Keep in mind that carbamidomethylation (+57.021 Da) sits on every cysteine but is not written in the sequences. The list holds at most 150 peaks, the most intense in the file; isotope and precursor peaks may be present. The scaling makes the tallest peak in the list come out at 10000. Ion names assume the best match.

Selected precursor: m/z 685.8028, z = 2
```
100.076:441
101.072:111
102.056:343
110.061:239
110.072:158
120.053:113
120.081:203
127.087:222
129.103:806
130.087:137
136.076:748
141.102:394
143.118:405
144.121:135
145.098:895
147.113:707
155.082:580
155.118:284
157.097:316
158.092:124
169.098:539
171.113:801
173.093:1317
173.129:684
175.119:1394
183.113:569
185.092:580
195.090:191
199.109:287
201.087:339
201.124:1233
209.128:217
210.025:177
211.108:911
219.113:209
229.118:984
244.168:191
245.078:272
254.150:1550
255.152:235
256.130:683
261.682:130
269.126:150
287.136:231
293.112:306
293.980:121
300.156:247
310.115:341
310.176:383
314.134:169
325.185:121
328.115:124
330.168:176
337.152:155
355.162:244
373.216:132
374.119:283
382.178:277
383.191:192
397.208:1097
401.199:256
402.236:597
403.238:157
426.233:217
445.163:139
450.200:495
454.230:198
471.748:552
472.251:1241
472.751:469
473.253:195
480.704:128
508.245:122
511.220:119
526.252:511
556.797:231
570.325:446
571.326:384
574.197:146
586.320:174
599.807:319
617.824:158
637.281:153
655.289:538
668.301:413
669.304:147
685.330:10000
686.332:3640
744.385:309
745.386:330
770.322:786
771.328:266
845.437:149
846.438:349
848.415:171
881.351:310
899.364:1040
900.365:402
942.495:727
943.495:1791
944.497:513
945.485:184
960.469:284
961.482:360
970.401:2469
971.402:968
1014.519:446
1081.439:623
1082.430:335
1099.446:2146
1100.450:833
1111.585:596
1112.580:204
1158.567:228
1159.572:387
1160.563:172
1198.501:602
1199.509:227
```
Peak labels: 102.056 Imm-E, 129.103 y1-H2O, 130.087 y1-NH3, 136.076 Imm-Y, 145.098 a2, 147.113 y1, 155.082 b2-H2O, 173.093 b2, 244.168 a3, 254.150 b3-H2O, 255.152 b3-H2O isotope, 300.156 internal-VEA, 310.176 y2, 330.168 internal-TVE, 374.119 internal-EDE, 383.191 b4-H2O, 397.208 y3, 401.199 b4, 454.230 b5-H2O, 508.245 y4-H2O, 526.252 y4, 637.281 y5-H2O, 655.289 y5, 770.322 y6, 771.328 y6 isotope, 881.351 y7-H2O, 899.364 y7, 900.365 y7 isotope, 970.401 y8, 971.402 y8 isotope, 1081.439 y9-H2O, 1099.446 y9, 1100.450 y9 isotope, 1198.501 y10, 1199.509 y10 isotope
Candidate sequences:
1) ATVEAEDEESYK [confident, 99%]
Modifications: none | Share of listed intensity explained: 34% | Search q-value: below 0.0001 | From protein: Importin N-terminal domain-containing protein (FUG_LOCUS511625, A0A2H3HRP9) | Position in protein: 218-229 | Species: Gibberella zeae | Precursor neutral mass: 1369.591 Da
Likely interfering peptide: AVSPAPTSSPAPSAK (2+), giving 171.113 b2, 402.236 y4, 426.233 b5, 570.325 y6, 744.385 y8, 845.437 y9, 942.495 y10

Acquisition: In terms of species, the sample is from Fusarium graminearum. Recorded for this sample: extract: stress granule-enriched fraction. Protease for the digest: trypsin. The spectra were recorded on Q Exactive.